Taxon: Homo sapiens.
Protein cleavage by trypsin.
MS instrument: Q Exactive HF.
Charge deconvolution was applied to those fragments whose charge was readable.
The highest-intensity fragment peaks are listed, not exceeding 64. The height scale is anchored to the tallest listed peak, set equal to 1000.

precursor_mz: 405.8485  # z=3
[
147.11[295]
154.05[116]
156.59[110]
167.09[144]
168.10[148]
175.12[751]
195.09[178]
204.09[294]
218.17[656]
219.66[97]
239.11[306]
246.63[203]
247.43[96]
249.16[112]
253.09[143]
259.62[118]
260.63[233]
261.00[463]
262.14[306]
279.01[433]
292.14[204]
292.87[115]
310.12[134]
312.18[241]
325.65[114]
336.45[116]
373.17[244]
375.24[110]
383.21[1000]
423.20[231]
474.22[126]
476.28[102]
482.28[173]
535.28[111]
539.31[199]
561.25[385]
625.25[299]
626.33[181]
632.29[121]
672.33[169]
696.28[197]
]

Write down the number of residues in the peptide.
Length: 11 residues.

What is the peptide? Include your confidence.
  PGHDLASM[Oxidation]EDK, 99%

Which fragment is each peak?
y1 (147.11); b4++ (204.09); b5++ (260.63); y2 (262.14); b3 (292.14); internal-GHD (310.12); y3-H2O (373.17); internal-GHDL (423.20); y5-CH4SO (561.25); y5 (625.25); y6-CH4SO (632.29); y6 (696.28)

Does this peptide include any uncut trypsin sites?
The peptide contains none.